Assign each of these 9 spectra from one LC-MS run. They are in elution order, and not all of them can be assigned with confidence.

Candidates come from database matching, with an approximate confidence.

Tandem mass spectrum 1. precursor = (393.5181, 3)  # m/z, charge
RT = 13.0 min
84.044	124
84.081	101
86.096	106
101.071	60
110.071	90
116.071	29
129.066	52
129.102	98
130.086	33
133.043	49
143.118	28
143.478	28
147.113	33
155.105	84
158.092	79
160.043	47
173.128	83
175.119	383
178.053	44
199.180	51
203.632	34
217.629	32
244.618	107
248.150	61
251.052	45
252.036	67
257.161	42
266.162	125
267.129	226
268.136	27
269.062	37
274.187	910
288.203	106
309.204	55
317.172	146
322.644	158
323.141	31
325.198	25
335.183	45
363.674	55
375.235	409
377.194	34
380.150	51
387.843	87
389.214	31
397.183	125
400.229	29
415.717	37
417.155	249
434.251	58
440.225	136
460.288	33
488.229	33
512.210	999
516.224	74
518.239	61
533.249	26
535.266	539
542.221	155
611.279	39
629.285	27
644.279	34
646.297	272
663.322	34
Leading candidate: HKC[Trioxidation]VQC[Carbamidomethyl]SIR
Confidence: strong
Marked peaks: immonium Q-NH3 84.044; immonium K-NH3 84.081; immonium L/I 86.096; immonium Q 101.071; immonium H 110.071; immonium C(cam) 133.043; y1-NH3 158.092; y1 175.119; b2-H2O 248.150; b2 266.162; y4++ 268.136; y2 288.203; b5++ 322.644; y3 375.235; p-NH3+++ 387.843; b3 417.155; a4 488.229; b4 516.224; y4-NH3 518.239; y4 535.266; b5 644.279; y5-NH3 646.297; y5 663.322

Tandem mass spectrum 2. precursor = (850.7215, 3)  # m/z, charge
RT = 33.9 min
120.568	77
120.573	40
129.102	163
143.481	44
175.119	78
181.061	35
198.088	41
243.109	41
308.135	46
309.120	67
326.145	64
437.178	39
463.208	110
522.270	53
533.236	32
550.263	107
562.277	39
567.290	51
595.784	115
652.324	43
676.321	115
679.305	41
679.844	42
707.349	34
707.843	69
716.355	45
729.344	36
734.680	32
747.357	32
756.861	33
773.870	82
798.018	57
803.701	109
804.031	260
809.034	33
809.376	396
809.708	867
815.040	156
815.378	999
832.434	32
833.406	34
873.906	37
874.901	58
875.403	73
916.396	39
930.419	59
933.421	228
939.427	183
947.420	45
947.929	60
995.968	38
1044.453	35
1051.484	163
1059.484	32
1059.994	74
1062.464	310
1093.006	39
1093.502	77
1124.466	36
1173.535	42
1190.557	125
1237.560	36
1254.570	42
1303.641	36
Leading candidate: unknown

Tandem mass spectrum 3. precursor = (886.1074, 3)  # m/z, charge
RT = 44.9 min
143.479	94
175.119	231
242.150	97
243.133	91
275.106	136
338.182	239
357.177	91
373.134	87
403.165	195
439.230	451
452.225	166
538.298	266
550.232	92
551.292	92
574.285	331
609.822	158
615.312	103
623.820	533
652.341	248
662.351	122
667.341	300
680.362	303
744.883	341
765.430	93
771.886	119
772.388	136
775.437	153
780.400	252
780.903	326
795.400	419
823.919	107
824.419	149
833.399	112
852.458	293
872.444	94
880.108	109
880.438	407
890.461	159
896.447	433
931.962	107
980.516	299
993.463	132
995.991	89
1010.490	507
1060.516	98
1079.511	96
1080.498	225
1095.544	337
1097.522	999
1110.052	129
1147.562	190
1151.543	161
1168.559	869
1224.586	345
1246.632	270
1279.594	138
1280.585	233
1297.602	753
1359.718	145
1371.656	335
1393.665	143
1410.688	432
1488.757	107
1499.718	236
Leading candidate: [Delta:H(2)C(2)]-SKKYELDQEVIEASNTQEVTYR
Confidence: moderate
Marked peaks: y1 175.119; b2 242.150; int EL 243.133; y2 338.182; int LDQ 357.177; int DQE 373.134; y3 439.230; y4 538.298; b9++ 574.285; b10-NH3++ 615.312; b10++ 623.820; b5 662.351; y5 667.341; b11++ 680.362; b12++ 744.883; b13-NH3++ 771.886; b13-NH3++ M+1 772.388; b6 775.437; b13++ 780.400; b13++ M+1 780.903; y6 795.400; b14++ 823.919; b14++ M+1 824.419; b7-H2O 872.444; p-H2O+++ 880.108; p-NH3+++ 880.438; b7 890.461; y7 896.447; y8-NH3 993.463; y8 1010.490; y9-H2O 1079.511; y9-NH3 1080.498; y9 1097.522; b9 1147.562; y10-NH3 1151.543; y10 1168.559; b10 1246.632; y11-H2O 1279.594; y11-NH3 1280.585; y11 1297.602; b11 1359.718; y12-NH3 1393.665; y12 1410.688; b12 1488.757

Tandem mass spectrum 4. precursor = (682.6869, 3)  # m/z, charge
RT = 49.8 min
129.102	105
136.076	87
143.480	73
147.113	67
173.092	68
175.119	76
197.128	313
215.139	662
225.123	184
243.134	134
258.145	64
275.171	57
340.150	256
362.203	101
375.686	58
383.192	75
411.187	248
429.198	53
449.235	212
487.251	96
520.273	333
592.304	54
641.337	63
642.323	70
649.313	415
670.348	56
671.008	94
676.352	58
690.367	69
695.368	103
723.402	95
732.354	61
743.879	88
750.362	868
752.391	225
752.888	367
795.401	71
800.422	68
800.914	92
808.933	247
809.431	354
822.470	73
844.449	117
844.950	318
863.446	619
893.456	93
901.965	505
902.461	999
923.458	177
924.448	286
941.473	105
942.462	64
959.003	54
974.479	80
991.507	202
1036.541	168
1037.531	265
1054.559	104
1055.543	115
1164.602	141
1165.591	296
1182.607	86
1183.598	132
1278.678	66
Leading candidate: ELDALNRELQLTEASSQK with an M+1 precursor
Confidence: weak
Alternatives: ELDALN[Deamidated]RELQLTEASSQK - very weak
Marked peaks (first sequence): y1-H2O 129.102; y1 147.113; y3-NH3++ 173.092; a2 215.139; y4++ 225.123; b2 243.134; y2-NH3 258.145; y2 275.171; b3-H2O 340.150; y3 362.203; y7++ 375.686; b4-H2O 411.187; b4 429.198; y4 449.235; y9-H2O++ 487.251; y5 520.273; y6 649.313; p-H2O+++ 676.352; b12-NH3++ 690.367; y12++ 695.368; y7-H2O 732.354; y13-NH3++ 743.879; y7 750.362; y13++ 752.391; y13++ M+1 752.888; b7-NH3 795.401; y14-NH3++ 800.422; y14++ 808.933; y14++ M+1 809.431; y15++ 844.449; y15++ M+1 844.950; y8 863.446; y16-NH3++ 893.456; y16++ 901.965; y16++ M+1 902.461; b8-H2O 923.458; b8-NH3 924.448; b8 941.473; y9-NH3 974.479; y9 991.507; b9-H2O 1036.541; b9-NH3 1037.531; b9 1054.559; b10-H2O 1164.602; b10-NH3 1165.591; b10 1182.607; b11-NH3 1278.678

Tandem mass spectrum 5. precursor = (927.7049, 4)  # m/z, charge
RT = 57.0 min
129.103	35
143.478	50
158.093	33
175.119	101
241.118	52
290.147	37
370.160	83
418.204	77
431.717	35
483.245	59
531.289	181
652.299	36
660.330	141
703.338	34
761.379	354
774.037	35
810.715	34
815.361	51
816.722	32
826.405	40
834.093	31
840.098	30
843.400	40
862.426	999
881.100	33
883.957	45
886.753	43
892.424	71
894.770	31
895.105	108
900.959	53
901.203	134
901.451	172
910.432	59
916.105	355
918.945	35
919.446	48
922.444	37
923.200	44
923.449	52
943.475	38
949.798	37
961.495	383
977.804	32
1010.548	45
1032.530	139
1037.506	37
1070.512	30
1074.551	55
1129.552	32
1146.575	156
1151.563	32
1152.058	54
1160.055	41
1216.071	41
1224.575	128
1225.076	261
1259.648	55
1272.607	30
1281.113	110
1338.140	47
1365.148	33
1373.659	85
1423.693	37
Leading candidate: VDELK[Carbamyl]GTLQTMM[Oxidation]AENIRDNTELNAVTTELQDR
Confidence: very weak
Alternatives: [Carbamyl]-VDELKGTLQTM[Oxidation]MAENIRDNTELNAVTTELQDR - very weak; [Carbamyl]-VDELKGTLQTMM[Oxidation]AENIRDNTELNAVTTELQDR - very weak
The site of the modification is ambiguous.
Marked peaks (first sequence): y1-NH3 158.093; y1 175.119; y2 290.147; y3 418.204; y7++ 431.717; y4 531.289; y5 660.330; y6 761.379; b20+++ 774.037; y7 862.426; p-H2O++++ 923.200; p-NH3++++ 923.449; y8 961.495; y9 1032.530; y10-NH3 1129.552; y10 1146.575; y20++ 1151.563; y20++ M+1 1152.058; b21-H2O++ 1216.071; b21++ 1225.076; b22-H2O++ 1272.607; b24-H2O++ 1365.148; b25++ 1423.693

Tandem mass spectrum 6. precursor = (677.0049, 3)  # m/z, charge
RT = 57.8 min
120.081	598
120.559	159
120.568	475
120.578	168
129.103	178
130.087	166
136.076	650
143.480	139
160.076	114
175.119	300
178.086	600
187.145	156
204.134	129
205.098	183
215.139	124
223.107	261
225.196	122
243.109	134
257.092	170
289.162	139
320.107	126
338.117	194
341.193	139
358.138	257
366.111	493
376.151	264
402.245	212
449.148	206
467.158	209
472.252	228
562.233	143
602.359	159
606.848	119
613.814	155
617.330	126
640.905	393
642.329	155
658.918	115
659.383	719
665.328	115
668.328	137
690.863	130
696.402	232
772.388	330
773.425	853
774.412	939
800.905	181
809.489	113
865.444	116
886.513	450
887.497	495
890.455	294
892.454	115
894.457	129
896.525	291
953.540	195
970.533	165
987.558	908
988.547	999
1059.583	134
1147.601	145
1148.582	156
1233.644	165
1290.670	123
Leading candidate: [Carbamidomethyl]-NQSVYFSSYSLLELHGK
Confidence: weak
Marked peaks: immonium F 120.081; y1-H2O 129.103; y1-NH3 130.087; immonium Y 136.076; y2 204.134; y3 341.193; y11++ 617.330; y12++ 690.863; y6 696.402; y13++ 772.388; y7 809.489; y15++ 865.444; y8 896.525; y9 1059.583; y11 1233.644

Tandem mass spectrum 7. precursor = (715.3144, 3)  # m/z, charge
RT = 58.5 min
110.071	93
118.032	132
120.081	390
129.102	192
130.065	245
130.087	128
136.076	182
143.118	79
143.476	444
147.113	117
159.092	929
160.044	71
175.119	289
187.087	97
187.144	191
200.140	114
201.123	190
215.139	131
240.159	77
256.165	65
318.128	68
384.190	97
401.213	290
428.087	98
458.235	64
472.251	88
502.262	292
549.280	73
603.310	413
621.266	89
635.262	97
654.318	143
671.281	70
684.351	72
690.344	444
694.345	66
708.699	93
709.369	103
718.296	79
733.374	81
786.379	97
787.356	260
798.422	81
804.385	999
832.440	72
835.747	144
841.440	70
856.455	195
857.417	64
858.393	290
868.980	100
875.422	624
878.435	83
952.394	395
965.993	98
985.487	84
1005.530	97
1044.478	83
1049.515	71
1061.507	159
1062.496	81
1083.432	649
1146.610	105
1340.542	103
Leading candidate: SFHNFFD[Carbamidomethyl]MWANSTTPER
Confidence: weak
Alternatives: SFH[Carbamidomethyl]NFFDMWANSTTPER - very weak
The site of the modification is ambiguous.
Marked peaks (first sequence): immonium H 110.071; immonium F 120.081; immonium W 159.092; y1 175.119; int MW 318.128; y3-NH3 384.190; y3 401.213; y4 502.262; y5 603.310; b9++ 635.262; y6 690.344; y7-H2O 786.379; y7-NH3 787.356; y7 804.385; y8-H2O 857.417; y8-NH3 858.393; y8 875.422; b7 952.394; y9-NH3 1044.478; y9 1061.507; b8 1083.432; b10 1340.542

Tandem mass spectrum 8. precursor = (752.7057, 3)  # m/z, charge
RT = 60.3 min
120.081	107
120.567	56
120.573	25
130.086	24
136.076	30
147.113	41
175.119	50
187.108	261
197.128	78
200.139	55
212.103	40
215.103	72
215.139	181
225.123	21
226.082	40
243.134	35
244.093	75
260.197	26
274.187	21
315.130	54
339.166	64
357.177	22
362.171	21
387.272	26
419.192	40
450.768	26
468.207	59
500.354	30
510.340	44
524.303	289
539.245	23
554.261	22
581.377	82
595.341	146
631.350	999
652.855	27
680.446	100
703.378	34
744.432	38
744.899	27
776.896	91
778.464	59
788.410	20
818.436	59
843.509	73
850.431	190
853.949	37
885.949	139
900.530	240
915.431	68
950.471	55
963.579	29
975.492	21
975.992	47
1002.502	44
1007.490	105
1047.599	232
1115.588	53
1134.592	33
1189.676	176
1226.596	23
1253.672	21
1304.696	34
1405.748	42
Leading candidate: EINEAFM[Oxidation]TDPEK[Carbamidomethyl]FMLLVR
Confidence: strong
Marked peaks: immonium F 120.081; y1 175.119; a2 215.139; b2-H2O 225.123; b2 243.134; y2 274.187; int NEA 315.130; b3-H2O 339.166; b3 357.177; y3 387.272; b4-H2O 468.207; y4 500.354; b5-H2O 539.245; y9++ 595.341; y10++ 652.855; y11++ 703.378; y12-CH4SO++ 744.899; y12++ 776.896; y6 778.464; y13-CH4SO++ 818.436; y13++ 850.431; y14-CH4SO++ 853.949; y14++ 885.949; y15++ 950.471; y7 963.579; y16-CH4SO++ 975.492; y16-CH4SO++ M+1 975.992; y16++ 1007.490; y9 1189.676; y10 1304.696; y11 1405.748

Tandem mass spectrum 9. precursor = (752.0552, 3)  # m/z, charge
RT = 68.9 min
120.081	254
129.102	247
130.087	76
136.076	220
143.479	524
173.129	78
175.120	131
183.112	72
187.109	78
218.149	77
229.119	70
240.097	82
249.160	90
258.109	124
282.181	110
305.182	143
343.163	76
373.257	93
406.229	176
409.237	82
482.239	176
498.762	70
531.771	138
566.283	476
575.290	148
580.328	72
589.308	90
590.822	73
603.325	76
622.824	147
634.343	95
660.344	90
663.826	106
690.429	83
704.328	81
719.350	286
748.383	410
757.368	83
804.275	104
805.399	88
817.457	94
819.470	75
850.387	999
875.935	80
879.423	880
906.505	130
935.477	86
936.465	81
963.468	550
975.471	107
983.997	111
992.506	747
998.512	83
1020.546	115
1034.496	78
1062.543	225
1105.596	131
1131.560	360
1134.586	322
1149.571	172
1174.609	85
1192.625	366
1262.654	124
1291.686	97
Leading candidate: GVRD[Carbamidomethyl]YAMIVSLLMNEVTSAK
Confidence: weak
Alternatives: [Carbamidomethyl]-GVRDYAMIVSLLMNEVTSAK - very weak
The site of the modification is ambiguous.
Marked peaks (first sequence): a2 129.102; y1-NH3 130.087; immonium Y 136.076; int VS 187.109; y2 218.149; int EV 229.119; y3 305.182; int NEV 343.163; y4 406.229; b8++ 482.239; b9++ 531.771; b10-H2O++ 566.283; b10++ 575.290; b11-H2O++ 622.824; y6 634.343; b6 719.350; y7 748.383; b7 850.387; y8 879.423; a8 935.477; b8 963.468; y9-NH3 975.471; y9 992.506; b9 1062.543; y10 1105.596; b10-H2O 1131.560; b10 1149.571; y11-H2O 1174.609; y11 1192.625; b11 1262.654; y12 1291.686

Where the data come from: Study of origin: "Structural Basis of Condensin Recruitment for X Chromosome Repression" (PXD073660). The sample analysed here came from Caenorhabditis elegans. Recorded for this sample: treatment: BS3 cross-linking; dose: 0.5 mM BS3; extract: in-gel trypsin digest of cross-linked bands. Proteins were cut into peptides with trypsin. Spectra from Orbitrap Ascend.